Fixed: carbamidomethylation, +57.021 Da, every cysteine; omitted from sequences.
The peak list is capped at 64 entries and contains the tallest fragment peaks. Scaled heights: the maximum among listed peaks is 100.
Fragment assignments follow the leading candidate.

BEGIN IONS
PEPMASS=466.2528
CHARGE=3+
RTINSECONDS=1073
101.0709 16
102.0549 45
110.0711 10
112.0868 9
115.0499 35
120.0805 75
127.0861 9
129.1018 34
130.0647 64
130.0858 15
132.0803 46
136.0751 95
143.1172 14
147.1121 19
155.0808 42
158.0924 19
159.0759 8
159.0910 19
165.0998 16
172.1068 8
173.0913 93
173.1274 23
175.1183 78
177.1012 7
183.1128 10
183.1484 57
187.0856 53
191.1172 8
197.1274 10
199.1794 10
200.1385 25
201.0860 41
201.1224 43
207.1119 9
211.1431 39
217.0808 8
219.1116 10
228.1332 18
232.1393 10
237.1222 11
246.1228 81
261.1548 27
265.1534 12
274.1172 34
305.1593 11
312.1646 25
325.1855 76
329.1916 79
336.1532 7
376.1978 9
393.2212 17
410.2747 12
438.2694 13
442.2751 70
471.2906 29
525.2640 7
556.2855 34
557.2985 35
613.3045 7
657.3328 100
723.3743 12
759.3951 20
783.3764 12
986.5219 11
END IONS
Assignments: 175.1183 is y1, 232.1393 is y2, 329.1916 is y3, 165.0998 is y3^2, 442.2751 is y4, 557.2985 is y5, 759.3951 is y7, 986.5219 is y9, 201.0860 is b2, 525.2640 is b5, 158.0924 is y1-NH3, 312.1646 is y3-NH3, 173.0913 is a2, 325.1855 is PLN internal, 438.2694 is PLNI internal, 102.0549 is immonium E, 112.0868 is immonium R-NH3
Proposed peptide: AEPLNITTDLPGR (0.99)
Modifications: none
Theoretical neutral mass: 1395.7358 Da
Precursor error: +0.6 ppm
Explained intensity: 34%
Neutral mass: 1395.737 Da
Order not shown by the fragments: A1-E2, P3-L4

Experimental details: Digestion was done with trypsin. For these measurements the instrument was Q Exactive HF and fragmentation was done by HCD.